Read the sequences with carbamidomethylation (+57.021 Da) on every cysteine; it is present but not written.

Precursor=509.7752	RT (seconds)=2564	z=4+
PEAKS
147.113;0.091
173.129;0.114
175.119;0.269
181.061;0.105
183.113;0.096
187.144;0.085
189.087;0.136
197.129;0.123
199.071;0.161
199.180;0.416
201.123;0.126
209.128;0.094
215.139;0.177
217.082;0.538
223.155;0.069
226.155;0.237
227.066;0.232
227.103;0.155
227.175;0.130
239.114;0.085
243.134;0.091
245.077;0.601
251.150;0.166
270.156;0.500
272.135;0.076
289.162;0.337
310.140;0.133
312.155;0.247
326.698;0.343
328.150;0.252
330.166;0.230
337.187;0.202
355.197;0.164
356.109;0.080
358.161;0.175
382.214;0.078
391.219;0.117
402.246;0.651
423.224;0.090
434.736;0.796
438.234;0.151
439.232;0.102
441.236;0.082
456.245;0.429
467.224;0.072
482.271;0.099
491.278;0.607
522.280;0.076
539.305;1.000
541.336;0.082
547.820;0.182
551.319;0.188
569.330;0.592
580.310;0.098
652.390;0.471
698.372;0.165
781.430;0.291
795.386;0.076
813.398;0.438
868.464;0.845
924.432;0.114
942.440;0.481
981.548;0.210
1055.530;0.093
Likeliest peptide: KPETIEDELLSEIHLNR [0.99]
Modifications: none | Elemental formula: C88H146N24O31 | Theoretical neutral mass: 2035.0586 Da | Bonds covered: 15 of 16 | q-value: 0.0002 | From protein: Uncharacterized protein (RIL182_02787, C7GEF1) | Residues: 81-97 | Observed mass: 2035.072 Da
Peak identities: y1 = 175.12, y2 = 289.16, y3 = 402.25, y4 = 539.31, y4^2 = 270.16, y5 = 652.39, y5^2 = 326.70, y6 = 781.43, y6^2 = 391.22, y7 = 868.46, y7^2 = 434.74, y8 = 981.55, y8^2 = 491.28, y9^2 = 547.82, b2 = 226.16, b3 = 355.20, b4 = 456.25, b5 = 569.33, b6 = 698.37, b7 = 813.40, b8 = 942.44, b9 = 1055.53, y2-17 = 272.14, y4-17 = 522.28, y6-18^2 = 382.21, y8-18^2 = 482.27, b2-17 = 209.13, b3-18 = 337.19, b4-18 = 438.23, b5-18 = 551.32, b7-18 = 795.39, b8-18 = 924.43, a5 = 541.34, LS-28 internal = 173.13, LS-18 internal = 183.11, TI-28 internal = 187.14, SE-28 internal = 189.09, TI-18 internal = 197.13, SE-18 internal = 199.07, LL-28 internal = 199.18, LS internal = 201.12, TI internal = 215.14, SE internal = 217.08, IH-28 internal = 223.16, ED-18 internal = 227.07, PE internal = 227.10, LL internal = 227.18, IE internal = 243.13, ED internal = 245.08, IH internal = 251.15, PET-18 internal = 310.14, LSE-18 internal = 312.16, PET internal = 328.15, LSE internal = 330.17, IED internal = 358.16, PETI internal = 441.24, SEIH internal = 467.22

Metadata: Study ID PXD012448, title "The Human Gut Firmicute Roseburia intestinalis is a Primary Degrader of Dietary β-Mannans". Species of origin: Roseburia intestinalis L1-82. Experimental condition: strain: L1-82; genome: PRJNA30005; medium: YCFA with 0.5% acetylated galactoglucomannan; time: mid-exponential phase. Digest: trypsin. Spectra were acquired by HCD fragmentation; the instrument was Q Exactive.